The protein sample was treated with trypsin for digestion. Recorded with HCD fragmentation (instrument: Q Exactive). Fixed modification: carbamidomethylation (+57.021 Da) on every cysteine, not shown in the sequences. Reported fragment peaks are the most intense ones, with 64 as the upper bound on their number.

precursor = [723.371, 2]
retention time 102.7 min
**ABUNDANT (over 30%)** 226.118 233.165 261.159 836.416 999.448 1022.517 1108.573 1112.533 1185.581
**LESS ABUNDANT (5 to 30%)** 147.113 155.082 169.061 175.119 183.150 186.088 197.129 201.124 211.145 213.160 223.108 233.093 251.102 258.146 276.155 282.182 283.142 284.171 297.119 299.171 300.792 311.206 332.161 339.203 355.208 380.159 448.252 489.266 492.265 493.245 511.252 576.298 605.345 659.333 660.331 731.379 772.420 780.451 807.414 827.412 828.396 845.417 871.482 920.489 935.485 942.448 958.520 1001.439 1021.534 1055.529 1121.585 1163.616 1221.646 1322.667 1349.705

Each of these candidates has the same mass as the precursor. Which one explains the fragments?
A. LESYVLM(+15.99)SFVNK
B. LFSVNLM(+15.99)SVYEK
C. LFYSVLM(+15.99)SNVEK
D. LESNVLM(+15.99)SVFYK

Answer: C
Matched b and y ions: 3 for A, 4 for B, 10 for C and 1 for D.

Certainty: confident, 99%
Peak identities:
ion	m/z
y1	147.11
a2	233.17
y2-H2O	258.15
b2	261.16
y2	276.16
y4	489.27
b4-H2O	493.25
b4	511.25
y5	576.30
y6-CH4SO	659.33
y7-CH4SO	772.42
y7	836.42
y8-CH4SO	871.48
y8	935.49
y9-CH4SO	958.52
y9	1022.52
y10-CH4SO	1121.59
y10	1185.58